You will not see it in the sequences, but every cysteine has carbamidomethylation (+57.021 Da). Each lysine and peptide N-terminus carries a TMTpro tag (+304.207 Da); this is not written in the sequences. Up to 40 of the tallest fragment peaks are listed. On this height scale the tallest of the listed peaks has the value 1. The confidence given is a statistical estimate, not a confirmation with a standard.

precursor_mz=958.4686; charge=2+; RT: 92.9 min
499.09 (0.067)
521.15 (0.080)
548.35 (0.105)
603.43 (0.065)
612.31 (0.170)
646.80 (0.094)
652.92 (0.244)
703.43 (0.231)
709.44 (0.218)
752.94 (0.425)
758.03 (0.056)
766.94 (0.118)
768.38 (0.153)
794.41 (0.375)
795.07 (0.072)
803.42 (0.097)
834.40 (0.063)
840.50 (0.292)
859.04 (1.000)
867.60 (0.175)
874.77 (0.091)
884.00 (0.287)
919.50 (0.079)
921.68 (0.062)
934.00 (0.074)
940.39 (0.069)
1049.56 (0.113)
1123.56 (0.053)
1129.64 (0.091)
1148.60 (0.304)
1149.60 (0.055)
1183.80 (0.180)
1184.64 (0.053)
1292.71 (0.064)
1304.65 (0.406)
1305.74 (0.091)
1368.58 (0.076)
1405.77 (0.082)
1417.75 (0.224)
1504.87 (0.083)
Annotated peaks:
y4	499.09
y5	612.31
y7	768.38
y8	867.60
b5	834.40
b7	1049.56
b8	1148.60
b10	1304.65
b11	1417.75
y12-H2O	1292.71
b8 isotope	1149.60
b10 isotope	1305.74
Peptide call: GEDLDSQVGVIDFSM (probable)
Elemental formula: C76[13C]7H131N17[15N]2O30S
Mass error: +1.1 ppm
Intensity explained: 28%
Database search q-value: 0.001
Neutral mass: 1914.923 Da
Termini: one end was not made by the enzyme

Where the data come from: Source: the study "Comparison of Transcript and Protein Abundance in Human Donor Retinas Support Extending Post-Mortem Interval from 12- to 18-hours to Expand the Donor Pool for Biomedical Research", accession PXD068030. This one is from Homo sapiens. Proteins were proteolysed with trypsin. Peptides were fragmented with CID and the spectra were recorded on Orbitrap Eclipse. Fragments were measured at unit resolution, so match them within 0.5 m/z.